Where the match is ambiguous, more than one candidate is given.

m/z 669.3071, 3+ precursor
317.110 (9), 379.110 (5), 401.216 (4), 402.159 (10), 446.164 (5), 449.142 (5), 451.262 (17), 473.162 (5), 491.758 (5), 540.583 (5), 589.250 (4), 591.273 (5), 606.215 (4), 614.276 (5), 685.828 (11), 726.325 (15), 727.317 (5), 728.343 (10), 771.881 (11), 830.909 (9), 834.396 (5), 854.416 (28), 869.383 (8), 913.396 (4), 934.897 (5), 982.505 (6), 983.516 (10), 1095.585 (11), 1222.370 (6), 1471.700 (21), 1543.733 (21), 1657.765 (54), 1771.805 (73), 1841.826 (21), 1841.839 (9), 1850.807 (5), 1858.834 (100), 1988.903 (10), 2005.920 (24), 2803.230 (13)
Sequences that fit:
1) FSNDATC(+57.02)DIKKC(+57.02)DLYR, probability 99%
Explained intensity: 69%
Backbone bonds with an ion: 11 of 15
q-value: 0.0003
Source protein: Pyruvate dehydrogenase E1 component subunit alpha, testis-specific form, mitochondrial (Pdha2, P35487)
Residues: 31-46
Species: Mus musculus
Order taken from the database: C7-D8, C12-D13, L14-R16
Fragment matches: 1858.834 -> y15; 1771.805 -> y14; 1657.765 -> y13; 854.416 -> y6; 1841.826 -> y15-17; 1471.700 -> y11; 451.262 -> y3; 726.325 -> y5; 685.828 -> y10(2+); 1095.585 -> y8; 771.881 -> y12(2+); 402.159 -> int. NDAT; 317.110 -> int. SND; 982.505 -> y7; 491.758 -> y7(2+); 446.164 -> b4-18; 591.273 -> y14(3+)

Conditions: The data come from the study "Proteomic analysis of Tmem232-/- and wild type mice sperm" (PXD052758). Sample source (organism): Mus musculus. Recorded for this sample: material: sperm from caudal epididymis; time: 8 weeks old; multiplexed genotypes: Tmem232 knockout and wild type. Digestion protease: trypsin. These spectra were measured on timsTOF Pro. Fragment peaks have been charge-reduced to 1+ wherever their charge could be determined.